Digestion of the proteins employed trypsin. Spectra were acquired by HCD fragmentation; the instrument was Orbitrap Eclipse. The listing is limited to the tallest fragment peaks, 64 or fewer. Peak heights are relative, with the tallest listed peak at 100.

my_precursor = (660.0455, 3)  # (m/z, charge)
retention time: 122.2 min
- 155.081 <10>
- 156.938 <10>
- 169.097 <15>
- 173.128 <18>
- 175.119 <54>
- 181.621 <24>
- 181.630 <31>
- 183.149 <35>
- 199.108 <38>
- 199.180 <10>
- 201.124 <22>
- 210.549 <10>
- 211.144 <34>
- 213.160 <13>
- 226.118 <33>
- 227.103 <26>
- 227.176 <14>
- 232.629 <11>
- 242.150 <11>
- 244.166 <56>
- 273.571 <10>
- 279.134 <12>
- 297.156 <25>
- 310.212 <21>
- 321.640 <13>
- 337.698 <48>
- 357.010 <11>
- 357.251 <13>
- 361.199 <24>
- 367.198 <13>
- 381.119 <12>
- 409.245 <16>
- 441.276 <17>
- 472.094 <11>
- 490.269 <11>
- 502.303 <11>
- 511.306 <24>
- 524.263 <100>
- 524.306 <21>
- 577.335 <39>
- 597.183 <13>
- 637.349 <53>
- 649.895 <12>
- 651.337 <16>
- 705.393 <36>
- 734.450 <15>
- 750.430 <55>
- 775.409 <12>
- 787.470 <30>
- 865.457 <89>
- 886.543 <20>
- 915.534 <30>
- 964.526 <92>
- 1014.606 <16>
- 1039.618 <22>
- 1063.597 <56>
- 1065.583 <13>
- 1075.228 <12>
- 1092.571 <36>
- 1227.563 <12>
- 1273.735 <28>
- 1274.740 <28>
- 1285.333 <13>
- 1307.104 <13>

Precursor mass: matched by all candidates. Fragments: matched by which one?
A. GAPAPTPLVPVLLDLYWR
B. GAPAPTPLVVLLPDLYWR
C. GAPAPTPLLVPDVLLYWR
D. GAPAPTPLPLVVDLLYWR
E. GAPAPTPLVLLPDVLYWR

D, sequence GAPAPTPLPLVVDLLYWR. Matches (b and y ions) = 9 for A, 8 for B, 11 for C, 14 for D and 8 for E.

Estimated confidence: 0.99
Marked peaks: 169.10 int AP, 175.12 y1, 183.15 int PL-CO, 199.11 int PT, 199.18 int LL-CO, 211.14 int PL, 213.16 int LV, 226.12 b3, 227.18 int LL, 297.16 b4, 310.21 int PLV, 361.20 y2, 367.20 int PAPT, 409.25 int PTPL, 524.26 y3, 524.31 int PLVVD, 577.34 int PAPTPL, 637.35 y4, 705.39 b8, 750.43 y5, 865.46 y6, 915.53 b10, 964.53 y7, 1014.61 b11, 1063.60 y8, 1273.74 y10, 1274.74 y10 isotope